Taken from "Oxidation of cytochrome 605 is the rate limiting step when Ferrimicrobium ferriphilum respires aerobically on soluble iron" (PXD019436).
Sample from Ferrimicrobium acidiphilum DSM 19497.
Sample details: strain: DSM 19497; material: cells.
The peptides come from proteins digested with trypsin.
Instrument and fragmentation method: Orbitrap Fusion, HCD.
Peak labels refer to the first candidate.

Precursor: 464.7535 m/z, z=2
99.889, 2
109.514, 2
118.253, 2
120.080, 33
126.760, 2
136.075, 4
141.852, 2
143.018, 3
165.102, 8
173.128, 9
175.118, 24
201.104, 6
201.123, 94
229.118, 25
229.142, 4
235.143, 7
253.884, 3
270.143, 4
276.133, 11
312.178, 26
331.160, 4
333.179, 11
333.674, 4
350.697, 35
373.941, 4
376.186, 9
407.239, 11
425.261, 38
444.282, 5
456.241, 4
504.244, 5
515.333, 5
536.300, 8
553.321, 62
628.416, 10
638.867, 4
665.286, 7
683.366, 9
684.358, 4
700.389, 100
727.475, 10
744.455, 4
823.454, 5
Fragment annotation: 175.118 -> y(1) +R, 312.178 -> y(2) +H, 425.261 -> y(3) +L, 553.321 -> y(4) +Q, 700.389 -> y(5) +F, 350.697 -> y(5)++, 407.239 -> y(6)++ +L, 229.118 -> b(2) +DL, 376.186 -> b(3) +F, 504.244 -> b(4) +Q, 683.366 -> y(5)-NH3, 201.123 -> a(2), 456.241 -> precursor-NH3++, 276.133 -> int FQ, 120.080 -> imm. F
Top candidate: DLFQLHR (99%)
Molecular formula: C42H65N13O11
Mass error: -0.2 ppm
Explained intensity: 77%
Cleavages seen: 6 of 6
Source protein: Putative oxidoreductase YdbC (ydbC1, A0A0D8FVS5)
Measured neutral mass: 927.492 Da
Residues whose order the peaks leave open: none